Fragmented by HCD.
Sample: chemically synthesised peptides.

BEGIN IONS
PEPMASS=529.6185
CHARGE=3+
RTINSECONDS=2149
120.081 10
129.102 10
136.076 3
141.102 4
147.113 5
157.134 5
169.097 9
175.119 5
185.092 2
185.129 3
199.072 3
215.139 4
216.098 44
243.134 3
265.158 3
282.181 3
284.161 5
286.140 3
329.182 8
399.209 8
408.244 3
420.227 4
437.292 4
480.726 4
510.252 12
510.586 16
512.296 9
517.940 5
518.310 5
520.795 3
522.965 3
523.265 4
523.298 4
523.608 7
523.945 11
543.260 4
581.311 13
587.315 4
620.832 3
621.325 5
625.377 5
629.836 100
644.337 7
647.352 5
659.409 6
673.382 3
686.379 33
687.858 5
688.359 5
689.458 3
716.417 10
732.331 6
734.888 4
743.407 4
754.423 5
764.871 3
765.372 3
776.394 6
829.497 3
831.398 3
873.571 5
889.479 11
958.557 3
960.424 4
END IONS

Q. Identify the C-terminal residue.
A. Lysine, symbol K.

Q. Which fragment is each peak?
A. [(629.836, "y11^2"), (216.098, "b2"), (686.379, "y12^2"), (581.311, "y10^2"), (523.945, "p-NH3^3"), (716.417, "y6"), (129.102, "y1-H2O"), (329.182, "b3"), (621.325, "y11-NH3^2"), (147.113, "y1"), (543.260, "internal PSNML"), (420.227, "y11^3"), (734.888, "y13-NH3^2"), (743.407, "y13^2"), (620.832, "y11-H2O^2"), (829.497, "y7"), (199.072, "b2-NH3"), (185.092, "internal PS")]

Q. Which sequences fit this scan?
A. TNLPSNMLPKMVNK - 99%